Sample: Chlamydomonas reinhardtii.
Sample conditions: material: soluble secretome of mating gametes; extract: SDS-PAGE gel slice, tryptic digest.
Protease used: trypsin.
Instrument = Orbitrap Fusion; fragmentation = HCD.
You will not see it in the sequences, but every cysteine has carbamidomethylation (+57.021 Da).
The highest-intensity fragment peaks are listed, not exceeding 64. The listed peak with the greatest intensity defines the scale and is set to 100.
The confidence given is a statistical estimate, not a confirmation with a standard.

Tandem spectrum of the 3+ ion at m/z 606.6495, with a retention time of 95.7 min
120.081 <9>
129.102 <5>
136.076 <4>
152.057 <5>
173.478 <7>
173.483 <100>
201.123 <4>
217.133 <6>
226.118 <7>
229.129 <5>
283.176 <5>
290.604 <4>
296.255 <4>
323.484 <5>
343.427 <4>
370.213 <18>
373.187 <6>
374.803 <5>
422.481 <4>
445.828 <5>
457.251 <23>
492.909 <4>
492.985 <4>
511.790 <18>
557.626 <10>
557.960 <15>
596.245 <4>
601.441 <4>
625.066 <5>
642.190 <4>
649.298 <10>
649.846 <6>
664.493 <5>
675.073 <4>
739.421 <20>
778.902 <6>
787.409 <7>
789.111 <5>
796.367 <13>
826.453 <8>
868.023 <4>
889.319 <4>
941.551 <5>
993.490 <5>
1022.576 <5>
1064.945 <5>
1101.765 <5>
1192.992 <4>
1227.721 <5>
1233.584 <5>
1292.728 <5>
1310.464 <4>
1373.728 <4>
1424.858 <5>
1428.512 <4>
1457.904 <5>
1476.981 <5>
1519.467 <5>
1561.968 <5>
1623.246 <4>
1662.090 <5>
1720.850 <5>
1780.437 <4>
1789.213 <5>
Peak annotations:
| m/z | ion |
|---|---|
| 457.251 | y4 |
| 229.129 | y4++ |
| 739.421 | y7 +PGK |
| 370.213 | y7++ |
| 826.453 | y8 +S |
| 1022.576 | y10 +PV |
| 511.790 | y10++ |
| 649.846 | y12++ +EF |
| 787.409 | y14++ +QF |
| 557.626 | y15+++ +P |
| 373.187 | b3 +FPQ |
| 649.298 | b5 +FE |
| 796.367 | b6 +F |
| 1233.584 | b11 |
| 778.902 | y14-NH3++ |
| 217.133 | a2 |
| 283.176 | int PGK |
| 120.081 | imm. F |
| 557.960 | y15+++ M+1 |
Sequences that fit: {"FPQFEFPVSPGKPGQR": "99%"}
PTMs: none | Theoretical neutral mass: 1816.9261 Da | Precursor error: +0.3 ppm | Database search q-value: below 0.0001 | From protein: Phosphoglycerate mutase (CHLRE_06g293150v5, A0A2K3DQE1) | Species: Chlamydomonas reinhardtii | Residues the ladder does not order: P7-V8, P10-G11, P13-R16